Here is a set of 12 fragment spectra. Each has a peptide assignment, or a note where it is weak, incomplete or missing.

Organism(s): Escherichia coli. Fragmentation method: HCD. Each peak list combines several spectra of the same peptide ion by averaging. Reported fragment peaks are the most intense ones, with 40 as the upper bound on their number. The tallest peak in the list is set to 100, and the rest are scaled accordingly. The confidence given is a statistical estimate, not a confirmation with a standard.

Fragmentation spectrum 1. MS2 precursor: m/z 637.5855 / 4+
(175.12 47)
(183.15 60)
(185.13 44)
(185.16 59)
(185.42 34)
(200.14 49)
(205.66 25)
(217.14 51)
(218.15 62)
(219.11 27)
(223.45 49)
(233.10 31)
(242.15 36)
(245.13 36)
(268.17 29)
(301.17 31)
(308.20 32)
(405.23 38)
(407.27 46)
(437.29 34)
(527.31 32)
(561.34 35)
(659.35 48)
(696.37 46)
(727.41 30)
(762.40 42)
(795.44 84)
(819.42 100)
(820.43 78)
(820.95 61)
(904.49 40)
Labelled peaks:
  218.15 y2
  762.40 y7
  819.42 y8
  904.49 b8
  200.14 y2-H2O
  659.35 b6-H2O
  820.43 y8 isotope
First choice: VHLEPTINLPLSNNWGSINTEAK
Probability correct: 60%
Next best: nothing close

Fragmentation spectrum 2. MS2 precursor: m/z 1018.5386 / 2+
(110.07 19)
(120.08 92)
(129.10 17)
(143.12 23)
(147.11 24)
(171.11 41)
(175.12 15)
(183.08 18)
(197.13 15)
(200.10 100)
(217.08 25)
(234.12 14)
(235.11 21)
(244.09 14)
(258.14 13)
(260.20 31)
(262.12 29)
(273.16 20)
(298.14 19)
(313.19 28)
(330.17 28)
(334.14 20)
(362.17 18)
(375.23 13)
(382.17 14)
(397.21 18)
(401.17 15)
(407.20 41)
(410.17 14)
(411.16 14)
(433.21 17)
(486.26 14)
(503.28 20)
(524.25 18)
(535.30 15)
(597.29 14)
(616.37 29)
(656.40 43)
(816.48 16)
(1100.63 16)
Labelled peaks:
  147.11 y1
  260.20 y2
  375.23 y3
  503.28 y4
  616.37 y5
  816.48 y7
  171.11 b2
  433.21 b4
  129.10 y1-H2O
  486.26 y4-NH3
  143.12 a2
  334.14 internal-AFN[+0.9840]
  362.17 internal-N[+0.9840]FV
  410.17 internal-FN[+0.9840]F
  120.08 imm. F
First choice: VAFN[+0.9840]FVQQGN[+0.9840]LSLLQDIK
Probability correct: 70%
Next best: VAFN[+0.9840]FVQ[+0.9840]QGNLSLLQDIK, 10%; VAFN[+0.9840]FVQQ[+0.9840]GNLSLLQDIK, 10%
Protein's organism: Escherichia coli

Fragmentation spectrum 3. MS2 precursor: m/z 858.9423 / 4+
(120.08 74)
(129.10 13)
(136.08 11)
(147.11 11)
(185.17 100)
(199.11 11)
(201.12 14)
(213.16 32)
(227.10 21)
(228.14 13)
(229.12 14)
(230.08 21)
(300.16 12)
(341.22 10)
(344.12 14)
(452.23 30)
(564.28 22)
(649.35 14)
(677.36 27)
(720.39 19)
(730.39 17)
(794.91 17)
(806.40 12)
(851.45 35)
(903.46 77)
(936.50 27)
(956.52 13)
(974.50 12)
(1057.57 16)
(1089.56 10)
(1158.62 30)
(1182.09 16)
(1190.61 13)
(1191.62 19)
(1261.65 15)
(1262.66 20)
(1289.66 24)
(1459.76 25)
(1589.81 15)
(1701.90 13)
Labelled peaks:
  564.28 y5
  677.36 y6
  806.40 y7
  903.46 y8
  452.23 y8^2
  974.50 y9
  229.12 b2
  300.16 b3
  1459.76 b13
  201.12 a2
  185.17 internal-VI-CO
  199.11 internal-PE-CO
  213.16 internal-VI
  227.10 internal-PE
  228.14 internal-AGV
  341.22 internal-AGVI
  120.08 imm. F
  136.08 imm. Y
First choice: VEAGVIKDQLN[+0.9840]QYLKPFGYFFAPELSTSNR
Probability correct: 90%
Next best: nothing close
Protein's organism: Escherichia coli

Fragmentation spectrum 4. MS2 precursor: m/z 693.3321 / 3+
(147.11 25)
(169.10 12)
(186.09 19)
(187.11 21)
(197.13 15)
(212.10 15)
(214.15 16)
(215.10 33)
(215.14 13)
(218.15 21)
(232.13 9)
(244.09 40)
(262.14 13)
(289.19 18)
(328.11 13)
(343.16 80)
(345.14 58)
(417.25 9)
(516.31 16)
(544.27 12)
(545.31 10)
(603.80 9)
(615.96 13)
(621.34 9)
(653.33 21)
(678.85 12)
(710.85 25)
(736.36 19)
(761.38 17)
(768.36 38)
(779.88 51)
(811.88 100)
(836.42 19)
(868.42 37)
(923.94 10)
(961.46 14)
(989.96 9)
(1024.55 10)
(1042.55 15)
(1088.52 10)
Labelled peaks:
  147.11 y1
  218.15 y2
  289.19 y3
  417.25 y4
  516.31 y5
  603.80 y11^2
  653.33 y12^2
  710.85 y13^2
  768.36 y14^2
  811.88 y15^2
  868.42 y16^2
  989.96 y18^2
  215.10 b2
  343.16 b3
  621.34 y12-CH4SO^2
  678.85 y13-CH4SO^2
  736.36 y14-CH4SO^2
  779.88 y15-CH4SO^2
  836.42 y16-CH4SO^2
  923.94 y17-NH3^2
  187.11 a2
  186.09 internal-NA
  244.09 internal-DQ
First choice: VDQLSN[+0.9840]DVNAM[+15.9949]RSDVQAAK
Probability correct: 99%
Next best: nothing close
Protein's organism: Escherichia coli

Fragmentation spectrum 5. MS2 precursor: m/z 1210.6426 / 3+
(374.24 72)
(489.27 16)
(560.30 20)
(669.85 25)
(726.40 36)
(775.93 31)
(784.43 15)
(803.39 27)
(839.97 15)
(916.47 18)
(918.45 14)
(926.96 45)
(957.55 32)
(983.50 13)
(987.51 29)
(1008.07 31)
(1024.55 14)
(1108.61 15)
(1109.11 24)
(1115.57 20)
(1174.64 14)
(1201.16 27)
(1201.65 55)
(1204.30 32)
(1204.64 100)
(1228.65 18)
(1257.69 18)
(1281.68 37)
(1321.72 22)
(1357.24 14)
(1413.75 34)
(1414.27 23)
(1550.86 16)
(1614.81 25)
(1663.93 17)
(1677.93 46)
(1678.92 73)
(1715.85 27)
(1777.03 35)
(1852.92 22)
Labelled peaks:
  374.24 y4
  489.27 y5
  560.30 y6
  803.39 y8
  916.47 y9
  987.51 y10
  1115.57 y11
  1228.65 y12
  1413.75 y14
  784.43 b8
  1281.68 b13
  669.85 b14^2
  726.40 b15^2
  1550.86 b16
  775.93 b16^2
  1663.93 b17
  1777.03 b18
  957.55 b19^2
  1008.07 b20^2
  1109.11 b22^2
  1201.65 b24^2
  1414.27 b28^2
  918.45 y18-H2O^2
  1204.64 parent-H2O^3
First choice: VAGEALSRPVVSDGLVLIHTSN[+0.9840]GQLQALNEADGAVK
Probability correct: 99%
Next best: nothing close
Protein's organism: Escherichia coli

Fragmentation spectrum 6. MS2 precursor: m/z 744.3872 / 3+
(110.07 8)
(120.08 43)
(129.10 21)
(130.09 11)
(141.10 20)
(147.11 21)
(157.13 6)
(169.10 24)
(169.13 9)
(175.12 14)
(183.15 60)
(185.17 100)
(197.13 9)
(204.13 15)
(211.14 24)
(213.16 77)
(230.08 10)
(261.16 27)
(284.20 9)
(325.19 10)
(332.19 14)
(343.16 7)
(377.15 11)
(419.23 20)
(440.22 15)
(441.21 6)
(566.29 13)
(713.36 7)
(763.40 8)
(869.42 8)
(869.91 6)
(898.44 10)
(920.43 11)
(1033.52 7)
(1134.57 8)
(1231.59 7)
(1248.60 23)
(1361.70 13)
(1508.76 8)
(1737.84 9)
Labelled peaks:
  147.11 y1
  204.13 y2
  261.16 y3
  332.19 y4
  419.23 y5
  566.29 y6
  713.36 y7
  898.44 y9
  869.42 y16^2
  213.16 b2
  284.20 b3
  129.10 y1-H2O
  130.09 y1-NH3
  441.21 y9-NH3^2
  185.17 a2
  141.10 internal-AP-CO
  169.10 internal-AP
  183.15 internal-PI-CO
  211.14 internal-PI
  325.19 internal-PIN
  120.08 imm. F
  869.91 y16^2 isotope
First choice: VLAPINDFINTLNAFFSAGGK with a sodium ion in place of a proton (+21.982 Da); the site is not settled
Probability correct: 99%
Next best: nothing close
Protein's organism: Escherichia coli

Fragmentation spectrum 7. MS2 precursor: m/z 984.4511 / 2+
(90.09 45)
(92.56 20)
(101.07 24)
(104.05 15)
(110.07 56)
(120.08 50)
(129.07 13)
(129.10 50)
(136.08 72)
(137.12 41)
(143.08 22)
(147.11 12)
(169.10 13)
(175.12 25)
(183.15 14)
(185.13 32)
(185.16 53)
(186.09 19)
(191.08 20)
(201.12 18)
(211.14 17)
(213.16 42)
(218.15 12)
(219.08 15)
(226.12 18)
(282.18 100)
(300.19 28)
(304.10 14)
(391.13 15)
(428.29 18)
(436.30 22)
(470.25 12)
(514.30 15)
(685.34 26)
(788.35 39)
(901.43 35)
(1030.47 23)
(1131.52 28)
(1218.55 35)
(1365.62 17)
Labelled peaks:
  175.12 y1
  470.25 y4
  685.34 y7
  788.35 y8
  901.43 y9
  1030.47 y10
  1131.52 y11
  1218.55 y12
  1365.62 y13
  213.16 b2
  300.19 b3
  282.18 b3-H2O
  185.16 a2
  191.08 internal-SM-CO
  201.12 internal-LS
  219.08 internal-SM
  304.10 internal-MGD
  391.13 internal-SMGD
  104.05 imm. M
  110.07 imm. H
  120.08 imm. F
First choice: VLSMGDFSTELCGGTHASR
Probability correct: 99%
Next best: nothing close
Protein's organism: Escherichia coli

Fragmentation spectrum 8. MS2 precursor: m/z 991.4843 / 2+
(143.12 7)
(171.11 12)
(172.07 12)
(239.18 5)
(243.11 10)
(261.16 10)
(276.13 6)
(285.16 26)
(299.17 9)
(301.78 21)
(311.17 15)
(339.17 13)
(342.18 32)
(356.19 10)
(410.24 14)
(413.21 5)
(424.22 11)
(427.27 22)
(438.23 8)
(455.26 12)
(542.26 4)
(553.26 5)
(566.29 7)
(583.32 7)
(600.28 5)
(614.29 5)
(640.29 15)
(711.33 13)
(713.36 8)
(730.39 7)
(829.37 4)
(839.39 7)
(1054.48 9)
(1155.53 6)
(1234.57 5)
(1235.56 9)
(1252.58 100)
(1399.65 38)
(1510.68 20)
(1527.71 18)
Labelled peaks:
  261.16 y2
  424.22 y3
  553.26 y4
  640.29 y5
  711.33 y6
  839.39 y7
  1054.48 y9
  1155.53 y10
  1252.58 y11
  1399.65 y12
  1527.71 y13
  171.11 b2
  285.16 b3
  342.18 b4
  455.26 b5
  583.32 b6
  730.39 b7
  1234.57 y11-H2O
  1235.56 y11-NH3
  1510.68 y13-NH3
  438.23 b5-NH3
  566.29 b6-NH3
  713.36 b7-NH3
  143.12 a2
  427.27 a5
  172.07 internal-NG
  243.11 internal-ANG
  276.13 internal-QF
  299.17 internal-GIQ
  356.19 internal-ANGI
  413.21 internal-NGIQ
  542.26 internal-PTSQQ
First choice: VANGIQFPTSQQASEYNK
Probability correct: 99%
Next best: nothing close
Protein's organism: Escherichia coli

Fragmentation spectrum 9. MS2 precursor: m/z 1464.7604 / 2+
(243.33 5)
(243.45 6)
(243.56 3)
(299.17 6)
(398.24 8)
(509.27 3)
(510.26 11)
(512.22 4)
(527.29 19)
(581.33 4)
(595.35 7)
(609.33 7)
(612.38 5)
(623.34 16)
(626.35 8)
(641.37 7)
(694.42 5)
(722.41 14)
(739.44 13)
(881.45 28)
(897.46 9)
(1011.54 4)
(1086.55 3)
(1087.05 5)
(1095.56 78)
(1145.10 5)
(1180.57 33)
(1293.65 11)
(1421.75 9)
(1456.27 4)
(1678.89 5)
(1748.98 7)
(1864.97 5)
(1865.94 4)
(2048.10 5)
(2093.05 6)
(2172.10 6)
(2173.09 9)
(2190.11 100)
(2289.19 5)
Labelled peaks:
  881.45 y8
  1180.57 y11
  1293.65 y12
  1421.75 y13
  1678.89 y16
  1864.97 y18
  2093.05 y20
  2190.11 y21
  1095.56 y21^2
  2289.19 y22
  1145.10 y22^2
  527.29 b5
  739.44 b7
  1748.98 b17
  2048.10 b20
  2172.10 y21-H2O
  2173.09 y21-NH3
  1086.55 y21-H2O^2
  1087.05 y21-NH3^2
  509.27 b5-H2O
  510.26 b5-NH3
  623.34 b6-NH3
  722.41 b7-NH3
  1456.27 parent-NH3^2
  299.17 internal-NAL
  398.24 internal-NALV
  512.22 internal-PPMGE
  1865.94 y18 isotope
First choice: VLENALVPPMGESAVKLPSDAGSNITYR
Probability correct: 90%
Next best: nothing close

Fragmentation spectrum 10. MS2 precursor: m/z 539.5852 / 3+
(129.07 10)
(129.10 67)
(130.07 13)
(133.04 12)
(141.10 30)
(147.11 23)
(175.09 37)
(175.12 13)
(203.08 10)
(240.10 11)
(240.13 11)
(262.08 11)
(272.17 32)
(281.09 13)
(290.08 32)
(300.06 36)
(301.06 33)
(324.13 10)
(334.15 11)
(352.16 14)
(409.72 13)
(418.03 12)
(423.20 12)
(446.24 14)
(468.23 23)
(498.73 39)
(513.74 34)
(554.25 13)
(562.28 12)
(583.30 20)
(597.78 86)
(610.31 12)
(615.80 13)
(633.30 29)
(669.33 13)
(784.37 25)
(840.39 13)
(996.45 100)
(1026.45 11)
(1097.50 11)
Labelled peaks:
  175.12 y1
  446.24 y4
  583.30 y5
  840.39 y7
  1026.45 y9
  513.74 y9^2
  1097.50 y10
  597.78 y11^2
  633.30 y12^2
  468.23 y13^3
  352.16 b3
  423.20 b4
  334.15 b3-H2O
  240.13 internal-APA
  324.13 internal-N[+0.9840]HA
First choice: VN[+0.9840]HAPAN[+0.9840]AQEHEAAR
Probability correct: 99%
Next best: nothing close
Protein's organism: Escherichia coli

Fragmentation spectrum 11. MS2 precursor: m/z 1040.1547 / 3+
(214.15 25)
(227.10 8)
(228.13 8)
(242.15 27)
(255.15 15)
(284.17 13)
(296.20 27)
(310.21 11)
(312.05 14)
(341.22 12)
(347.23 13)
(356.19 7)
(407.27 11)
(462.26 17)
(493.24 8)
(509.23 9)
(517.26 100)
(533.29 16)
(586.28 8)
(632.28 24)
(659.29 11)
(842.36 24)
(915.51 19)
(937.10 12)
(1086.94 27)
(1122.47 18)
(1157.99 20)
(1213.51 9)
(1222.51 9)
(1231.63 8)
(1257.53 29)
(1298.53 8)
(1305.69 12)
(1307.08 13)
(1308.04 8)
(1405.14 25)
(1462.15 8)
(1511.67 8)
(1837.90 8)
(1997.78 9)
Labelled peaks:
  517.26 y5
  632.28 y6
  509.23 y9^2
  659.29 y12^2
  1086.94 y19^2
  1122.47 y20^2
  1157.99 y21^2
  1257.53 y23^2
  1307.08 y24^2
  1405.14 y26^2
  310.21 b3
  407.27 b4
  255.15 y2-NH3
  1213.51 y22-NH3^2
  227.10 internal-PE
  296.20 internal-PVV
First choice: VPLPVVAQAAPEQQEEN[+0.9840]NADNRDN[+0.9840]GGMPR
Probability correct: 80%
Next best: VPLPVVAQAAPEQQEENN[+0.9840]ADNRDN[+0.9840]GGMPR, 5%

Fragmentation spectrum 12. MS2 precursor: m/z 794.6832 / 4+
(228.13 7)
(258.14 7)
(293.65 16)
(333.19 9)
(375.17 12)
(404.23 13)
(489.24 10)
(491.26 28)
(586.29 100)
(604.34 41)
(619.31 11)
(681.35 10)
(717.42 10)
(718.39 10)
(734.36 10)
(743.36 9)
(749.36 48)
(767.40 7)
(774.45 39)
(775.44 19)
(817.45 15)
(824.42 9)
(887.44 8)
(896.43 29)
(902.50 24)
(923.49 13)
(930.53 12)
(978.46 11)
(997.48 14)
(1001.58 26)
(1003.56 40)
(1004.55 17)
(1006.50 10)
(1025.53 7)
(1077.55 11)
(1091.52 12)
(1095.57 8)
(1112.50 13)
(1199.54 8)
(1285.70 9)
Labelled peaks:
  333.19 y3
  404.23 y4
  491.26 y5
  604.34 y6
  717.42 y7
  774.45 y8
  902.50 y9
  1003.56 y10
  619.31 b6
  718.39 b7
  817.45 b8
  930.53 b9
  1001.58 b10
  1285.70 b13
  1004.55 y10 isotope
First choice: VPHIGDVVLAIGNPYN[+0.9840]LGQTITQGIISATGR
Probability correct: 70%
Next best: VPHIGDVVLAIGN[+0.9840]PYNLGQTITQGIISATGR, 20%
Protein's organism: Escherichia coli